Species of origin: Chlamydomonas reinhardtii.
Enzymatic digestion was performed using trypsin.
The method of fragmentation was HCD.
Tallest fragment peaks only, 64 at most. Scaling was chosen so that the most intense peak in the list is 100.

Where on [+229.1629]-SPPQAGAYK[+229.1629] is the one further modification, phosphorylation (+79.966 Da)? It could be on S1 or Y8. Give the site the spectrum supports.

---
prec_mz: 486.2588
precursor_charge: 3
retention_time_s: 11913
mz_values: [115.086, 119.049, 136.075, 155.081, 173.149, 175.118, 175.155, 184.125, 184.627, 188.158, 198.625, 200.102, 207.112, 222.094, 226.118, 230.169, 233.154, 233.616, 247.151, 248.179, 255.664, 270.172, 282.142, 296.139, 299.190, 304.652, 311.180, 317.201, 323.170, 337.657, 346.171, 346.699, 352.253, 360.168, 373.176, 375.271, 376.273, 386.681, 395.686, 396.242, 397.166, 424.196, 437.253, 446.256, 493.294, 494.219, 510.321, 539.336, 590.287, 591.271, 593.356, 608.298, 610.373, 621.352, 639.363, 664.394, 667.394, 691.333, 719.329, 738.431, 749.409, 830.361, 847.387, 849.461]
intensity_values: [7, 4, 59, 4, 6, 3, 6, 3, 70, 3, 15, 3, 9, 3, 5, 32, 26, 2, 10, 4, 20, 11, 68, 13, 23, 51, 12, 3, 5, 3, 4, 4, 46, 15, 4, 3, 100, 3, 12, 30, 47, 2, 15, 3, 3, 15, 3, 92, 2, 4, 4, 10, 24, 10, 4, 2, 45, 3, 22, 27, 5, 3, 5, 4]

The modification is on S1: [+229.1629]-S[+79.9663]PPQAGAYK[+229.1629]. Fits S1, not Y8: b1 at 397.166, y2 at 539.336 and y4 at 667.394.

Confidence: 0.99
Matched peaks: 376.27 y1; 539.34 y2; 270.17 y2 2+; 610.37 y3; 667.39 y4; 738.43 y5; 397.17 b1; 494.22 b2; 591.27 b3; 719.33 b4; 847.39 b6; 849.46 y6-NH3; 396.24 b2-H3PO4; 493.29 b3-H3PO4; 621.35 b4-H3PO4; 749.41 b6-H3PO4; 830.36 b6-NH3; 691.33 a4; 200.10 int. QA; 226.12 int. PQ; 323.17 int. PPQ; 136.08 imm Y; 230.17 intact tag